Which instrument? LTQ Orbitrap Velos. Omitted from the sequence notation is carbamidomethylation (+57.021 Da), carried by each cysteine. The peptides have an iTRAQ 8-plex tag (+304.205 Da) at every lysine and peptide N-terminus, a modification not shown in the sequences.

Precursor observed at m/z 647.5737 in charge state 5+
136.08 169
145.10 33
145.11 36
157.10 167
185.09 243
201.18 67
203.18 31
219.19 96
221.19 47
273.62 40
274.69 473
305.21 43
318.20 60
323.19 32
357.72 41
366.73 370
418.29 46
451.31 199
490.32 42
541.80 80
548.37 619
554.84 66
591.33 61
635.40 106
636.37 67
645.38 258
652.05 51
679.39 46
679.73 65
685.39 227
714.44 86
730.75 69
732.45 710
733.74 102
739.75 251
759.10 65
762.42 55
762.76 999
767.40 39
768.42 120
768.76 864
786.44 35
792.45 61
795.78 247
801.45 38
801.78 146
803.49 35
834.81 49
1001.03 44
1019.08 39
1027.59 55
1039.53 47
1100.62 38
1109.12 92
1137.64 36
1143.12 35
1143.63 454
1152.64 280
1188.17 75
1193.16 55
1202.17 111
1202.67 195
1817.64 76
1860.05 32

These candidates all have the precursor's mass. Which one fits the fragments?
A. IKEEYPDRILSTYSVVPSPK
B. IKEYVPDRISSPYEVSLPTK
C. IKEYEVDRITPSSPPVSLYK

Select A (IKEEYPDRILSTYSVVPSPK). Counting the matched b and y ions gives 20 for A, 7 for B and 4 for C.

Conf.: 99%
Fragment matches: 136.08 -> Y immonium, 157.10 -> int. PS-28, 185.09 -> int. PS, 274.69 -> y2^2, 305.21 -> intact tag, 318.20 -> y3^2, 357.72 -> y4-18^2, 366.73 -> y4^2, 418.29 -> b1, 451.31 -> y1, 490.32 -> b3^2, 548.37 -> y2, 554.84 -> b4^2, 635.40 -> y3, 636.37 -> b5^2, 685.39 -> b12^3, 714.44 -> y4-18, 732.45 -> y4, 739.75 -> b13^3, 768.76 -> b14^3, 801.78 -> b15^3, 834.81 -> b16^3, 1019.08 -> b12-17^2, 1027.59 -> b12^2, 1100.62 -> b13-17^2, 1109.12 -> b13^2, 1143.63 -> b14-18^2, 1152.64 -> b14^2, 1193.16 -> b15-18^2, 1202.17 -> b15^2, 1202.67 -> b15^2 M+1